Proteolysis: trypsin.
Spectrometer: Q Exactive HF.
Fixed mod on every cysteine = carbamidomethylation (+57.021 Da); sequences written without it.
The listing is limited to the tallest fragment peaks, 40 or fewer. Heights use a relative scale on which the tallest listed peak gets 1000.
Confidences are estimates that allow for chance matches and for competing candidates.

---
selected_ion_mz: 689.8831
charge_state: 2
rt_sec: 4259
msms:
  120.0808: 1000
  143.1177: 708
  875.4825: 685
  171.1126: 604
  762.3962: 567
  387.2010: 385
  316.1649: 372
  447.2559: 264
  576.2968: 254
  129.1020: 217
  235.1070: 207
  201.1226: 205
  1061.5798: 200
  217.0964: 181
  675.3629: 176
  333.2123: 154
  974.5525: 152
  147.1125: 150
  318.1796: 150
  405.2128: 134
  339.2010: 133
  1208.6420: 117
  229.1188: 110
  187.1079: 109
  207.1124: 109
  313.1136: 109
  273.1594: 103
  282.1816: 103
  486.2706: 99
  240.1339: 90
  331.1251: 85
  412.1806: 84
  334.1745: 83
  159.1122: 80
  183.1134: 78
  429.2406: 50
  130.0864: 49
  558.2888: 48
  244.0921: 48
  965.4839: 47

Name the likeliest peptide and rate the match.
AVFSVLSVENSVK, 99%

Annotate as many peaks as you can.
* 120.08 = immonium F
* 129.10 = y1-H2O
* 130.09 = y1-NH3
* 143.12 = a2
* 147.11 = y1
* 159.11 = internal-SV-CO
* 171.11 = b2
* 183.11 = internal-LS-H2O
* 187.11 = internal-SV
* 201.12 = internal-LS
* 207.11 = internal-FS-CO
* 217.10 = internal-FS-H2O
* 229.12 = internal-VE
* 235.11 = internal-FS
* 244.09 = internal-EN
* 313.11 = internal-ENS-H2O
* 316.16 = internal-VFS-H2O
* 318.18 = b3
* 331.13 = internal-ENS
* 333.21 = y3
* 334.17 = internal-VFS
* 387.20 = b4-H2O
* 405.21 = b4
* 429.24 = y4-H2O
* 447.26 = y4
* 486.27 = b5-H2O
* 558.29 = y5-H2O
* 576.30 = y5
* 675.36 = y6
* 762.40 = y7
* 875.48 = y8
* 974.55 = y9
* 1061.58 = y10
* 1208.64 = y11

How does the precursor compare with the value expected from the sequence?
The calculated value is m/z 689.8825, and the resulting error is +0.9 ppm.

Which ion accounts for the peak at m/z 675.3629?
m/z 675.3629 represents y6, namely the last 6 residues (VENSVK), charge 1+.

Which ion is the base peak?
m/z 120.0808: immonium F, the immonium ion of phenylalanine.